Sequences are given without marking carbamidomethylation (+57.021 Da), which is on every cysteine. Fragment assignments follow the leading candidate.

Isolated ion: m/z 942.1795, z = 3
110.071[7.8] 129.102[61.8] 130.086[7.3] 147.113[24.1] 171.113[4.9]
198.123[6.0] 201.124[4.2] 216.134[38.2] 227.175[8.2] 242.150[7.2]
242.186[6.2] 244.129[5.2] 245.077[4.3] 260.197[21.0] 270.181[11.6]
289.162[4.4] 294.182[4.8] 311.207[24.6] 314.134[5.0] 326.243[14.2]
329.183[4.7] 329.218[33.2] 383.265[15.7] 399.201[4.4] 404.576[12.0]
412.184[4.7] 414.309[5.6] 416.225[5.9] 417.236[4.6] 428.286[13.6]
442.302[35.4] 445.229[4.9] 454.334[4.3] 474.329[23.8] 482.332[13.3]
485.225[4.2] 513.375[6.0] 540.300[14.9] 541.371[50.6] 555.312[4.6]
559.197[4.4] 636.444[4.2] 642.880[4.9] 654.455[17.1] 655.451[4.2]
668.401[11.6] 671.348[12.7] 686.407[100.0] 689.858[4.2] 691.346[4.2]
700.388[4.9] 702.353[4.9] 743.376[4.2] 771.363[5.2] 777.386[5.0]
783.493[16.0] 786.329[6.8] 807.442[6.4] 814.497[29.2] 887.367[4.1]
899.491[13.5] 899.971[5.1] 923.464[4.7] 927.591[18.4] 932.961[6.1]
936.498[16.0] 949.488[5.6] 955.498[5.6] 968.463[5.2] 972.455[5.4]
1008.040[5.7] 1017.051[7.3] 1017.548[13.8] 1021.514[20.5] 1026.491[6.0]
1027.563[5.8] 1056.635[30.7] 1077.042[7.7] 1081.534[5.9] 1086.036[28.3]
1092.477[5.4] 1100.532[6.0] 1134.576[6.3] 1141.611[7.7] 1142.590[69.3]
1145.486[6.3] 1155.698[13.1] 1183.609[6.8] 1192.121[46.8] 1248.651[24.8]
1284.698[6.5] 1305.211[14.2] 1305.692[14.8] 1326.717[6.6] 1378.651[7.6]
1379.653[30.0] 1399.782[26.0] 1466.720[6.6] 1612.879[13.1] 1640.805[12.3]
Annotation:
129.102 y1-H2O
130.086 y1-NH3
147.113 y1
198.123 b2-H2O
216.134 b2
227.175 int LL
242.186 y2-H2O
245.077 int ED
260.197 y2
311.207 b3-H2O
314.134 int PDT
326.243 int LLV
329.218 b3
399.201 int NANV
414.309 a4
442.302 b4
474.329 y4
513.375 a5
540.300 int PDTLI
541.371 b5
636.444 b6-H2O
642.880 y11++
654.455 b6
668.401 y6-H2O
686.407 y6
700.388 y12++
783.493 b7
814.497 y7
899.491 y16++
927.591 y8
936.498 prec-NH3+++
949.488 b17++
955.498 y17-NH3++
1021.514 y18++
1027.563 b9
1056.635 y9
1077.042 y19-H2O++
1086.036 y19++
1141.611 b10
1142.590 y20++
1155.698 y10
1183.609 y21-NH3++
1192.121 y21++
1248.651 y22++
1305.211 y23++
1399.782 y12
1612.879 y14
Match: SKLLVLEDENANVDEVELKPDTLIK
Confidence: firm
Not ruled out: none found
Mass error: +1.8 ppm | Backbone bonds with an ion: 19 of 24 | Protein: Cullin-1 (CUL1, Q13616) | Residues: 646-670 | Neutral mass: 2823.517 Da | Stretches of unproven order: S1-K2, D8-E9, N12-V13, P20-D21, T22-L23

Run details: The sample was sourced from Homo sapiens. The protease used was trypsin. Fragmentation method: HCD.